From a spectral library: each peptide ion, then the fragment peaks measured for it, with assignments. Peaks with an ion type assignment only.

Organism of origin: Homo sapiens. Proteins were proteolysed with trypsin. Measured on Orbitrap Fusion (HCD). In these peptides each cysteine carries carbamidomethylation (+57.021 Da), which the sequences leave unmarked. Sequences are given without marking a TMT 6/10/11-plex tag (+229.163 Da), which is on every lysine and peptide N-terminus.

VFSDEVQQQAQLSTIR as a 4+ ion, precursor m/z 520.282
(120.081, 25) = F immonium
(158.092, 7) = y1-NH3
(175.119, 47) = y1
(183.113, 6) = LS-H2O internal
(200.103, 11) = QA internal
(201.123, 8) = LS internal
(228.134, 7) = VQ internal
(230.170, 27) = tag ion
(245.077, 10) = DE internal
(257.124, 20) = QQ internal
(271.177, 12) = y2-NH3
(288.203, 15) = y2
(301.244, 16) = a1
(328.161, 8) = QQA internal
(329.238, 56) = b1
(372.228, 5) = y3-NH3
(389.252, 22) = y3
(448.311, 7) = a2
(459.258, 7) = y4-NH3
(476.286, 80) = y4
(513.785, 5) = y9-H2O²⁺
(545.324, 21) = b3-H2O
(563.339, 18) = b3
(577.819, 8) = y10-H2O²⁺
(589.366, 60) = y5
(678.365, 100) = b4
(700.399, 22) = y6-NH3
(717.425, 33) = y6
(779.412, 17) = a5
(788.462, 24) = y7
(807.409, 94) = b5
(899.495, 8) = y8-NH3
(906.479, 21) = b6
(1162.594, 5) = b8
Probability: 99%

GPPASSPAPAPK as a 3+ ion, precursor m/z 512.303
(141.102, 34) = PA-CO internal
(169.097, 28) = PA internal
(230.170, 42) = tag ion
(237.167, 21) = y2²⁺
(287.190, 11) = b1
(321.212, 3) = y4²⁺
(376.275, 28) = y1
(384.243, 13) = b2
(473.327, 100) = y2
(524.337, 5) = a4
(544.361, 14) = y3
(552.332, 19) = b4
(611.368, 5) = a5
(621.356, 12) = b5-H2O
(639.364, 17) = b5
(641.416, 25) = y4
(698.401, 11) = a6
(708.386, 22) = b6-H2O
(726.394, 23) = b6
(866.487, 10) = a8
(894.488, 8) = b8
Probability: 99%

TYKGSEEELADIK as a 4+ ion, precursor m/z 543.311
(136.075, 100) = Y immonium
(230.170, 64) = tag ion
(331.217, 6) = b1
(376.275, 88) = y1
(426.270, 6) = b3²⁺
(454.782, 6) = b4²⁺
(489.360, 42) = y2
(498.299, 8) = b5²⁺
(562.819, 32) = b6²⁺
(604.382, 32) = y3
(627.342, 59) = b7²⁺
(675.424, 20) = y4
(691.862, 80) = b8²⁺
(748.402, 10) = b9²⁺
(841.435, 9) = b11²⁺
Probability: 99%

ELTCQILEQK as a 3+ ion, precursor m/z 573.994
(133.042, 55) = C(cam) immonium
(215.140, 9) = LT internal
(230.169, 69) = tag ion
(262.084, 5) = TC internal
(289.095, 17) = CQ internal
(359.211, 24) = b1
(376.275, 81) = y1
(472.295, 57) = b2
(486.323, 6) = y2-H2O
(487.305, 25) = y2-NH3
(504.332, 72) = y2
(555.335, 30) = b3-H2O
(615.363, 22) = y3-H2O
(633.375, 85) = y3
(705.374, 14) = a4
(715.361, 6) = b4-H2O
(733.373, 46) = b4
(746.464, 64) = y4
(833.435, 31) = a5
(859.546, 7) = y5
(861.431, 100) = b5
(946.525, 7) = a6
(974.514, 14) = b6
Probability: 99%

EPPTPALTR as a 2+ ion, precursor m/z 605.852
(141.102, 3) = PA-CO internal
(158.092, 7) = y1-NH3
(169.097, 6) = PA internal
(171.112, 5) = PT-CO internal
(175.118, 32) = y1
(199.108, 4) = PT internal
(230.169, 68) = tag ion
(259.139, 8) = y2-NH3
(276.165, 3) = y2
(279.173, 4) = y5²⁺
(282.180, 5) = PAL internal
(296.160, 10) = PPT internal
(331.217, 53) = a1
(359.211, 66) = b1
(372.224, 3) = y3-NH3
(426.749, 11) = y8²⁺
(456.262, 9) = b2
(464.248, 5) = PPTPA internal
(540.315, 8) = y5-NH3
(557.337, 16) = y5
(577.328, 5) = PPTPAL internal
(596.846, 4) = precursor-H2O²⁺
(597.348, 4) = precursor-H2O²⁺ M+1
(636.350, 6) = b4-H2O
(654.365, 19) = b4
(658.385, 5) = y6
(755.439, 16) = y7
(822.454, 13) = b6
(835.466, 18) = y8-NH3
(852.492, 100) = y8
Probability: 99%